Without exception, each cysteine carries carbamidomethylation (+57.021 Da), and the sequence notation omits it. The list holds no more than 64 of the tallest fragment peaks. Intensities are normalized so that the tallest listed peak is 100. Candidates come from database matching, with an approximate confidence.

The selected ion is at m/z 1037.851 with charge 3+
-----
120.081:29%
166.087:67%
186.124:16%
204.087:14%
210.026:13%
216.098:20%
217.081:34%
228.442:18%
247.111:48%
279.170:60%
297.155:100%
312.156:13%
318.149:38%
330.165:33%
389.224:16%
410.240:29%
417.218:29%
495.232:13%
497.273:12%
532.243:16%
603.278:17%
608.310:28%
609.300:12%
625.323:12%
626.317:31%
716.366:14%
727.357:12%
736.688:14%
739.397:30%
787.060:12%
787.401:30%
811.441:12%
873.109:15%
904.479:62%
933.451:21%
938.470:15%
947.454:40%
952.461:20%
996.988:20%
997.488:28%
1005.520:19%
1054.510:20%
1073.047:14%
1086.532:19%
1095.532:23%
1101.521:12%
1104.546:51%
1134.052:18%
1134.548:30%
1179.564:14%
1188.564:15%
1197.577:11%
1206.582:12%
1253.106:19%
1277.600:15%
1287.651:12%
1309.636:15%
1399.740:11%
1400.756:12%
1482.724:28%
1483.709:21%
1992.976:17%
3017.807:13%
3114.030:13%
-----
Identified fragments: 166.087 -> y1+ +F, 279.170 -> y2+ +L, 904.479 -> y8+, 1005.520 -> y9+ +T, 247.111 -> b2+ +VM(+15.99), 318.149 -> b3+ +A, 417.218 -> b4+ +V, 532.243 -> b5+ +D, 603.278 -> b6+ +A, 716.366 -> b7+ +L, 787.401 -> b8+ +A, 1482.724 -> b15+, 947.454 -> b19++, 1992.976 -> b20+ +V, 996.988 -> b20++, 1104.546 -> b22++ +NT, 1188.564 -> b24++ +PA, 1095.532 -> b22-H2O++, 1179.564 -> b24-H2O++, 389.224 -> a4+, 216.098 -> int(NT), 217.081 -> int(SE), 297.155 -> int(PAQ), 312.156 -> int(ISE-H2O), 330.165 -> int(ISE), 410.240 -> int(PAQI), 497.273 -> int(PAQIS), 626.317 -> int(PAQISE), 120.081 -> F immonium, 997.488 -> b20++ M+1
Interpretation: VM(+15.99)AVDALASSHPLSSPANEVNTPAQISELF - 99%
Molecular formula: C135H215N35O47S
Protein match: Aminopeptidase N (Anpep, P15684)
Location: 442-471
Cleavage: one end was not made by the enzyme
Stretches of unproven order: V1-M2, S9-S15, P16-E19, P23-A24, Q25-E28

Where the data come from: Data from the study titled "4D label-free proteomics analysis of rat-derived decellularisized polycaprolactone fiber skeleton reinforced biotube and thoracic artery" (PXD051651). Source organism: Rattus norvegicus. The study profiles the proteins in two decellularized rat-derived scaffolds to judge their capacity to induce vascular regeneration as vascular grafts. It compares a decellularized polycaprolactone fiber skeleton reinforced biotube with decellularized thoracic artery using label-free proteomics. The sample: material: decellularized polycaprolactone fiber reinforced biotube. The peptides come from proteins digested with trypsin. Fragmentation: HCD; instrument: Orbitrap Fusion.